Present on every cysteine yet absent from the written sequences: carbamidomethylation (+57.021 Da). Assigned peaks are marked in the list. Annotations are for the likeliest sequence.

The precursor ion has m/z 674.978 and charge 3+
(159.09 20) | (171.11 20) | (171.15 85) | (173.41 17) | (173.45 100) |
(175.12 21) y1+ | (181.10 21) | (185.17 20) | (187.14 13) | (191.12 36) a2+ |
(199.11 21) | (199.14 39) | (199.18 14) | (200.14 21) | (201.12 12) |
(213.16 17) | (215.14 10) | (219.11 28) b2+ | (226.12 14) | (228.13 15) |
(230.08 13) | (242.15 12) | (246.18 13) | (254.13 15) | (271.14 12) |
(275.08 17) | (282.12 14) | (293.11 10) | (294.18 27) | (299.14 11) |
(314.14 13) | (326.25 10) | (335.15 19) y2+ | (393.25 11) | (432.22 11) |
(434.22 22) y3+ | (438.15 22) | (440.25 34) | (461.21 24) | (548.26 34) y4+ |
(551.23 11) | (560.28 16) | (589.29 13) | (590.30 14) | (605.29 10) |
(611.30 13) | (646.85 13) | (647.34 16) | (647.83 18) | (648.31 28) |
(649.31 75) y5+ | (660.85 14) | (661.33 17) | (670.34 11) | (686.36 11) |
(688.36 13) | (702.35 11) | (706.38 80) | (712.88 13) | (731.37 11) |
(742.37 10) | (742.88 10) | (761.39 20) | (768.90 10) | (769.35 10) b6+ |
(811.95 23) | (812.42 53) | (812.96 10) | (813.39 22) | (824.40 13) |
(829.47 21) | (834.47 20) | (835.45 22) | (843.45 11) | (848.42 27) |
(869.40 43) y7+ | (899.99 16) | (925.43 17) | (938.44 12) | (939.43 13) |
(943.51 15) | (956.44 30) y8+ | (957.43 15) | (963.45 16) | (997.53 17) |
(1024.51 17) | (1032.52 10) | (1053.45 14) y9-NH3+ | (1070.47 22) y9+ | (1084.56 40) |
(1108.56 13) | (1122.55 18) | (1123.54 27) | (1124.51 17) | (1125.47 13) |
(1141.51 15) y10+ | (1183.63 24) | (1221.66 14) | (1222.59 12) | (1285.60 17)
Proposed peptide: AFINCYIANSGYTNVCR (confidence 0.99)
Calculated mass: 2021.9088 Da; Explained intensity: 18%; Backbone bonds with an ion: 11 of 16; Protein match: Glutaconate CoA-transferase subunit A (gctA, D5RC25); Position in protein: 69-85; Organism: Fusobacterium nucleatum

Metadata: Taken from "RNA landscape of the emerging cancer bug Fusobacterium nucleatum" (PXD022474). The origin of the sample is Fusobacterium nucleatum subsp. nucleatum ATCC 23726. Sample details: strain: ATCC 23726. The proteins had been digested by trypsin. Instrument = Orbitrap Fusion; fragmentation = HCD.